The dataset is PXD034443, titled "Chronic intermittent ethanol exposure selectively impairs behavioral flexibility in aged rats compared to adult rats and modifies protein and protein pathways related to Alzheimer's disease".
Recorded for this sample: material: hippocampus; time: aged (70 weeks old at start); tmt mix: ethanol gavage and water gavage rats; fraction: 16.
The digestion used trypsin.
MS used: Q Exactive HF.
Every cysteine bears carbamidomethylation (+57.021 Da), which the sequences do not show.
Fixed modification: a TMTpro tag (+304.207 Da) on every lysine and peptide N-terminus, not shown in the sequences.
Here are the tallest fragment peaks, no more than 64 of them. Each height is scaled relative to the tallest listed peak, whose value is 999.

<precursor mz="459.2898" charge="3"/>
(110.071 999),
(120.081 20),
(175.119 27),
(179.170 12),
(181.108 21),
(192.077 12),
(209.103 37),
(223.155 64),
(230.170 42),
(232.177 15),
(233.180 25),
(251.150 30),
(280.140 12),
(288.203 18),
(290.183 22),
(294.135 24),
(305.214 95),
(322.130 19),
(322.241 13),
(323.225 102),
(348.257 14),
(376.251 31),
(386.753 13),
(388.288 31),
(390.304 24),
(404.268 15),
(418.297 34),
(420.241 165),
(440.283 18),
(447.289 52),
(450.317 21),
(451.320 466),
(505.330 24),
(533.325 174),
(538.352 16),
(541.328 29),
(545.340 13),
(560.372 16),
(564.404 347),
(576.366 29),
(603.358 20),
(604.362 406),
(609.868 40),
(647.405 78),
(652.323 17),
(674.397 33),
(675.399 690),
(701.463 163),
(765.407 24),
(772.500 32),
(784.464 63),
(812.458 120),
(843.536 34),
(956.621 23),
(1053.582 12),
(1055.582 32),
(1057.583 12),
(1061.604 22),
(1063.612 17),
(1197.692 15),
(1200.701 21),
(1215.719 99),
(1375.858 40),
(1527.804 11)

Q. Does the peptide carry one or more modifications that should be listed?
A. No, nothing to report.

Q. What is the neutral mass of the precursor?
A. Take the m/z, subtract 1.00728, multiply what remains by 3, and you get 1374.848 Da.

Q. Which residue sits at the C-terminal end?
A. Lysine (K)

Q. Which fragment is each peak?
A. 451.320 y1 +K; 564.404 y2 +I; 701.463 y3 +H; 772.500 y4 +A; 386.753 y4(2+); 843.536 y5 +A; 956.621 y6 +I; 420.241 b1 +D; 533.325 b2 +I; 604.362 b3 +A; 675.399 b4 +A; 812.458 b5 +H; 505.330 a2; 576.366 a3; 647.405 a4; 784.464 a5; 1375.858 p; 181.108 internal AH-CO; 209.103 internal AH; 223.155 internal HI-CO; 251.150 internal HI; 280.140 internal AAH; 110.071 imm. H; 305.214 intact tag

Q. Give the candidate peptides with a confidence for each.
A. DIAAHIK
Certainty: very strong, 99%

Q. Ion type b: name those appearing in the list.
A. b1, b2, b3, b4 and b5.

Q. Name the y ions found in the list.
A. y1, y2, y3, y4, y5 and y6.